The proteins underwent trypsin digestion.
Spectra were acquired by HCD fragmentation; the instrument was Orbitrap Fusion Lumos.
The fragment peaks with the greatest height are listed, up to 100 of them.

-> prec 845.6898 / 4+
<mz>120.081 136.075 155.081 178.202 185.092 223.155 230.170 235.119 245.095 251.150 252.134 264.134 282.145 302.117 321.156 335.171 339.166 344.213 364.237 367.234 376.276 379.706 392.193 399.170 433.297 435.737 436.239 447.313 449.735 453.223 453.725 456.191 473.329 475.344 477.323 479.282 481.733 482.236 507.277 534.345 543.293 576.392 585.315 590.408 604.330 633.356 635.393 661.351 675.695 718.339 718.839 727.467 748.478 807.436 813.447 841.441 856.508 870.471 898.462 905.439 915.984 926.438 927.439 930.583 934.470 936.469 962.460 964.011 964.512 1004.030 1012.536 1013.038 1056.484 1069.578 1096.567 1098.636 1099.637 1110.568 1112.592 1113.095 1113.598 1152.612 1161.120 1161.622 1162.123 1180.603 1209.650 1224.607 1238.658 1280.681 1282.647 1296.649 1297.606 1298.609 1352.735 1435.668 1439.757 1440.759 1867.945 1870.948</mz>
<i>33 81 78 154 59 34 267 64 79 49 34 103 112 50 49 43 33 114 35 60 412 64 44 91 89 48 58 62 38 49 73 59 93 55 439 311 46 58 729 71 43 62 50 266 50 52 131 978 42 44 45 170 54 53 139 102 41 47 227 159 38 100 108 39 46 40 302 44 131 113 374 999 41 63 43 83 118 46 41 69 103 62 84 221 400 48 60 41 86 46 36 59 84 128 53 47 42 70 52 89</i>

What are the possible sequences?
1) (+229.16)-GGYPGPM(+15.99)GPPSIPPSFRPEDELEHLTK(+229.16), probability 0.99

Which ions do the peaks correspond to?
120.081 is Imm-F | 136.075 is Imm-Y | 155.081 is internal PG | 185.092 is internal PS | 223.155 is internal HL-CO | 230.170 is whole tag | 245.095 is internal PM(+15.99) | 251.150 is internal HL | 252.134 is internal PGP | 264.134 is internal PPS-H2O | 282.145 is internal PPS | 302.117 is internal GPM(+15.99) | 339.166 is internal GPPS | 344.213 is b_2 | 364.237 is y_4++ | 376.276 is y_1 | 399.170 is internal PGPM(+15.99) | 456.191 is internal PGPM(+15.99)G | 477.323 is y_2 | 479.282 is a_3 | 507.277 is b_3 | 585.315 is internal PPSFR | 590.408 is y_3 | 604.330 is b_4 | 633.356 is a_5 | 661.351 is b_5 | 727.467 is y_4 | 841.441 is parent-NH3++++ | 856.508 is y_5 | 898.462 is b_8-CH4SO | 905.439 is b_7 | 934.470 is a_8 | 962.460 is b_8 | 964.011 is y_14++ | 1004.030 is y_15-NH3++ | 1012.536 is y_15++ | 1098.636 is y_7 | 1112.592 is y_17++ | 1113.095 is y_17++ iso1 | 1113.598 is y_17++ iso2 | 1152.612 is y_18-NH3++ | 1161.120 is y_18++ | 1161.622 is y_18++ iso1 | 1162.123 is y_18++ iso2 | 1209.650 is y_19++ | 1439.757 is y_10 | 1440.759 is y_10 iso1

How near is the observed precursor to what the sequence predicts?
The calculated m/z is 845.6904, so the error is -0.7 ppm.

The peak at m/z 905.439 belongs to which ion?
m/z 905.439 represents b_7, namely the first 7 residues (GGYPGPM), charge 1+.